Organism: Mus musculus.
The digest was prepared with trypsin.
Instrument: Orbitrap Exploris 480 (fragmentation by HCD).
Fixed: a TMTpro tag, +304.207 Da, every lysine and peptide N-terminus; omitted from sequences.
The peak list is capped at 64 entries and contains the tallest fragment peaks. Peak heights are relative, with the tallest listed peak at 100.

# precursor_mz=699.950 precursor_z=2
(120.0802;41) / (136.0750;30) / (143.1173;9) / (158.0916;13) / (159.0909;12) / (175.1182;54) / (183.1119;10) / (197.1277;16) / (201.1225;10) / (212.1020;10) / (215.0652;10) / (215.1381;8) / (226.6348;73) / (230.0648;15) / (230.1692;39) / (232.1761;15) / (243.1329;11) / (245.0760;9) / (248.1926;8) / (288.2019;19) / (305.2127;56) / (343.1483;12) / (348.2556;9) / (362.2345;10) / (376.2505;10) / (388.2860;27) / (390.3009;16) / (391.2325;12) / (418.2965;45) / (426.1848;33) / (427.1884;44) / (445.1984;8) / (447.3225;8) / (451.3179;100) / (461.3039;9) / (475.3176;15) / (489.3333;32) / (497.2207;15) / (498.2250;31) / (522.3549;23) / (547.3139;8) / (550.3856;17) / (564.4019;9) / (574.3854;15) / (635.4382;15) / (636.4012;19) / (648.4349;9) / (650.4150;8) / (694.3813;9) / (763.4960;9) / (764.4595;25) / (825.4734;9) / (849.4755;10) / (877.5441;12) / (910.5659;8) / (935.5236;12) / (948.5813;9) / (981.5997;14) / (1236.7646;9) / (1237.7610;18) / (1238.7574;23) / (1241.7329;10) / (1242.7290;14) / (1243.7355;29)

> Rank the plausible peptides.
IAFQLAK
Estimated confidence: 99%
Alternative assignments: none found

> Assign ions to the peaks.
120.0802  imm. F
305.2127  whole tag
390.3009  a1
418.2965  b1
451.3179  y1
489.3333  b2
522.3549  y2
635.4382  y3
636.4012  b3
763.4960  y4
764.4595  b4
877.5441  b5
910.5659  y5
948.5813  b6
981.5997  y6

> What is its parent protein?
Supervillin (Svil, Q8K4L3), residues 1574 to 1580.